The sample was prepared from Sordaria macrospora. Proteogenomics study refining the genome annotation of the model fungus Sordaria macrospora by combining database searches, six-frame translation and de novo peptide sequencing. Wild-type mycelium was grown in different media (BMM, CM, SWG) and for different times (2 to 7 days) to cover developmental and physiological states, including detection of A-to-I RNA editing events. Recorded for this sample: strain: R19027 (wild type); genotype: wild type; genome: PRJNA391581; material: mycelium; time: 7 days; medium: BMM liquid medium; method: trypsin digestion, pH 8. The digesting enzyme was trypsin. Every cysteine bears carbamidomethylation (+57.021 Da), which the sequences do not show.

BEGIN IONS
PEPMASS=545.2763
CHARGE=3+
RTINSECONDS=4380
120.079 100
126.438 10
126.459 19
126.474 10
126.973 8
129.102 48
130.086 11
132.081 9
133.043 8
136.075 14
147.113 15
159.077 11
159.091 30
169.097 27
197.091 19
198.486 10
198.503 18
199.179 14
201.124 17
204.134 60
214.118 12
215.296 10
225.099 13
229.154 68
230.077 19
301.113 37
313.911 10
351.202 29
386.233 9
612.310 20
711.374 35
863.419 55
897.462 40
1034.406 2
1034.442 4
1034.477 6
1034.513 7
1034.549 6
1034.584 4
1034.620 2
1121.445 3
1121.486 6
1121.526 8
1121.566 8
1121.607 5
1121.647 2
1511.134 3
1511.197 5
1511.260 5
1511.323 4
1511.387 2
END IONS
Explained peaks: 147.113 = y(1); 204.134 = y(2); 351.202 = y(3); 612.310 = y(5); 711.374 = y(6); 897.462 = y(7); 1034.513 = y(8); 1121.566 = y(9); 214.118 = b(2); 129.102 = y(1)-H2O; 130.086 = y(1)-NH3; 197.091 = b(2)-NH3; 201.124 = int(LS); 225.099 = int(SH); 230.077 = int(ND); 301.113 = int(NDA); 120.079 = F immonium; 159.091 = W immonium
Putative peptide: VNDALSHWVNFFGK [0.99]
Chemical formula: C77H108N20O20
Calculated monoisotopic mass: 1632.8049 Da
Organism: Sordaria macrospora
Observed mass: 1632.807 Da
Residues the ladder does not order: V1-N2, D3-L5, N10-F11